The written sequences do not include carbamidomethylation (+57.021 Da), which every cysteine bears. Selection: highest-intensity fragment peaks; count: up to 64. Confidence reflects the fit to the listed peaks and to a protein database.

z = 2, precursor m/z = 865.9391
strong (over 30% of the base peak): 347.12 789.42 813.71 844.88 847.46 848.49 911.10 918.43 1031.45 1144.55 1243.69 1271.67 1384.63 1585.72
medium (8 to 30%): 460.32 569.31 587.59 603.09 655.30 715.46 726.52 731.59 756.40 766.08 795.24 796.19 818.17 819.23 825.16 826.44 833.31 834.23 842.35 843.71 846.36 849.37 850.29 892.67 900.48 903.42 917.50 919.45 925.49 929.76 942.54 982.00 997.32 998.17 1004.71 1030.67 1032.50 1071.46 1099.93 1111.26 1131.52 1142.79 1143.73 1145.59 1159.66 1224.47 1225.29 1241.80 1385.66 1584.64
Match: EASEAVLLQ(+0.98)EEALAEK
Estimated probability: 0.99
PTMs: deamidation on Q9; Theoretical neutral mass: 1729.8622 Da; Bond coverage: 10 of 15; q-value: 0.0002; Measured neutral mass: 1729.864 Da; Stretches of unproven order: E1-A2, S3-A5, E11-A12, A14-E15
Interpreted peaks:
ion	m/z
y8	918.43
y9	1031.45
b13	1384.63
y3	347.12
y7	789.42
b12	1271.67
y10	1144.55
y11	1243.69
b10	1071.46
b6-H2O	569.31
b9	942.54
y8+i	919.45
b15	1584.64
y4	460.32
b13+i	1385.66
y8-H2O	900.48
y14^2	766.08
b9-NH3	925.49
y10+i	1145.59
y9+i	1032.50

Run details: Species of origin: Eubacterium limosum. Conditions of this sample: strain: ATCC 8486; genome: CP019962.1; material: cells; treatment: gamma-butyrobetaine as growth substrate; dose: 50 mM; medium: defined anaerobic low salt medium. Proteolysis was carried out with trypsin. Instrument | Orbitrap Fusion. Fragment tolerance: 0.5 m/z.